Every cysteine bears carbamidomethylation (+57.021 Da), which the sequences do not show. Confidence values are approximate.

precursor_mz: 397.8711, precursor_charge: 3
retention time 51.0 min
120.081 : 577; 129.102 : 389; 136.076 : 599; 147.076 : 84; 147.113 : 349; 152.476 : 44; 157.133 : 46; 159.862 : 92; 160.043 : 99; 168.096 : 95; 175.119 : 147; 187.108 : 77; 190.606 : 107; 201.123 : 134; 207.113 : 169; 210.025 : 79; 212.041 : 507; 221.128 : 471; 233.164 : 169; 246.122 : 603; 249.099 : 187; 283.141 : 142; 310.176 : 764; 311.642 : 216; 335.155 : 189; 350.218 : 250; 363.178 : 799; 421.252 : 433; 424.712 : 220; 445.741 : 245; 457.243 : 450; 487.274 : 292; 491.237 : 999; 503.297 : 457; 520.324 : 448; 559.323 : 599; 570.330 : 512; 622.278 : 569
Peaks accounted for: imm(F) 120.081 | y1-H2O 129.102 | imm(Y) 136.076 | y2-NH3 2+ 147.076 | y1 147.113 | b4 2+ 246.122 | y2 310.176 | b5 2+ 311.642 | b3 363.178 | y3 457.243 | b4 491.237 | y4 570.330 | b5 622.278
Peptide matches:
1) PQHQMLFYK, 99%
PTMs: none | Precursor mass error: +0.7 ppm | Intensity explained: 55% | Backbone bonds with an ion: 6 of 8 | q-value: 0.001 | Observed mass: 1190.591 Da | Residues the ladder does not order: P1-H3

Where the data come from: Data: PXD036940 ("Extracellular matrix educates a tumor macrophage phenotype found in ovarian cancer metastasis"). The sample material stems from Homo sapiens. The sample: clinical group: ovarian cancer metastasis; extract: ECM enrichment, urea solubilization, trypsin digest. Proteolysis: trypsin. MS instrument: Q Exactive.